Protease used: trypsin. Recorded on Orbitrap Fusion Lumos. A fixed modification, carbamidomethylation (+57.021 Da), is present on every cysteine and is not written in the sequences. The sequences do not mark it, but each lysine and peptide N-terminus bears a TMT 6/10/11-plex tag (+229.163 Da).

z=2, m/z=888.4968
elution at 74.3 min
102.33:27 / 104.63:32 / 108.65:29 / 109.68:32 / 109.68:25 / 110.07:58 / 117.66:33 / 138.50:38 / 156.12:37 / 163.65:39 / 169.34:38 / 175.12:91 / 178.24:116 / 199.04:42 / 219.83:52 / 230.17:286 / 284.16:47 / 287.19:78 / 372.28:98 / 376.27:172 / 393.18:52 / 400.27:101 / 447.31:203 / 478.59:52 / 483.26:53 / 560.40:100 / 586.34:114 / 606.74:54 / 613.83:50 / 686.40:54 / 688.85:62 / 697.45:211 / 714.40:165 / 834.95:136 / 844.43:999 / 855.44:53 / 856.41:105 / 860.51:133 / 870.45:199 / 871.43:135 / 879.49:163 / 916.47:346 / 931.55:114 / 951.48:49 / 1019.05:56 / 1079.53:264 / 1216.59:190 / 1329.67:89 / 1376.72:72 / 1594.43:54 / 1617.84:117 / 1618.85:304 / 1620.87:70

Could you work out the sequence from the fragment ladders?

Precursor (2+) at m/z 888.4968: neutral mass 1774.979 Da.

Here is the y series, read from the C-terminus and starting from water plus a proton (19.018):
y1 376.27: +357.25 = K(+229.16)
y2 447.31: +71.04 = A
y3 560.40: +113.09 = L/I
y4 697.45: +137.05 = H
y5 860.51: +163.06 = Y
y6 931.55: +71.04 = A
y 1376.72: +445.17 = residues left unassigned
Step from the last y ion to MH+: 399.27 = tentatively A + V, or G + L/I, after taking off the terminal +229.16, order unknown

The b-ion series, read from the N-terminus, with a start of 1.007 (one proton):
b1 287.19: +286.18 = G with the terminal +229.16
b2 400.27: +113.08 = L/I
b 586.34: +186.07 = tentatively W, or A + D, or E + G, order unknown
b 714.40: +128.06 = Q
b 916.47: +202.07 = tentatively A + M, or D + S, order unknown
b 1079.53: +163.06 = Y
b 1216.59: +137.06 = H
b 1329.67: +113.08 = L/I
Spacing between the final b ion and MH+ minus water: 428.31 = tentatively A + K(+229.16), order unknown

From b 714.40, y 931.55 and the neutral mass: 131.04 = M

From these steps alone: GL<186.07>QMAYHLAK. Read L as L or I.

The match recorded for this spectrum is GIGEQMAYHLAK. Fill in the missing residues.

The gap of 186.07 is GE, calculated 186.064.
Total: 1774.981 Da calculated, 1774.979 Da from the precursor.

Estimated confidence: confident, 99%
Fragment ions: y(1) (376.27), y(2) (447.31), y(3) (560.40), y(4) (697.45), y(5) (860.51), y(6) (931.55), y(10) (1376.72), y(10)++ (688.85), b(1) (287.19), b(2) (400.27), b(4) (586.34), b(5) (714.40), b(7) (916.47), b(8) (1079.53), b(9) (1216.59), b(10) (1329.67), a(2) (372.28), a(5) (686.40), prec-H2O++ (879.49), imm. H (110.07), whole tag (230.17)